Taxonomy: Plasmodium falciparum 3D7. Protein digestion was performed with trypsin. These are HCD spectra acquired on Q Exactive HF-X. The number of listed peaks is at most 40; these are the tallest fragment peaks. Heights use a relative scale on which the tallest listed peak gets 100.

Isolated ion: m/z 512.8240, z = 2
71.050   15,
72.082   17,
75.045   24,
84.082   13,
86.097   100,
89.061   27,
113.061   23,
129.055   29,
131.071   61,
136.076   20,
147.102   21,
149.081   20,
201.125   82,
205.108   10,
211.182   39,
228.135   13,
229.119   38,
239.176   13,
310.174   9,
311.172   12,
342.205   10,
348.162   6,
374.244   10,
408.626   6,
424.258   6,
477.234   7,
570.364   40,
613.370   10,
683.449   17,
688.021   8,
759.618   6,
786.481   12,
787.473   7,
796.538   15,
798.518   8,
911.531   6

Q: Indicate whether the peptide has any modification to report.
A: No, there is none to report.

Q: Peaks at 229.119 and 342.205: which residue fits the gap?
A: A difference of 113.086 is observed; it matches leucine or isoleucine (L/I), residue mass 113.084.

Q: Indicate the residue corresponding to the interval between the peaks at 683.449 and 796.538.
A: With a residue mass of 113.084, leucine or isoleucine (L/I) matches the gap of 113.089.

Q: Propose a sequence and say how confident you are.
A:
- DIILPVNIK 99%

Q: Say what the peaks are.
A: {"y3": 374.244, "y5": 570.364, "y6": 683.449, "y7": 796.538, "b2": 229.119, "b3": 342.205, "a2": 201.125, "NI internal": 228.135, "PVN internal": 311.172, "LPVN internal": 424.258, "V immonium": 72.082, "K-NH3 immonium": 84.082, "L/I immonium": 86.097}

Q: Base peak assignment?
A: The ion observed at m/z 86.097 is L/I immonium. It represents the immonium ion of leucine or isoleucine.

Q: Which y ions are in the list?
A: y3, y5, y6 and y7.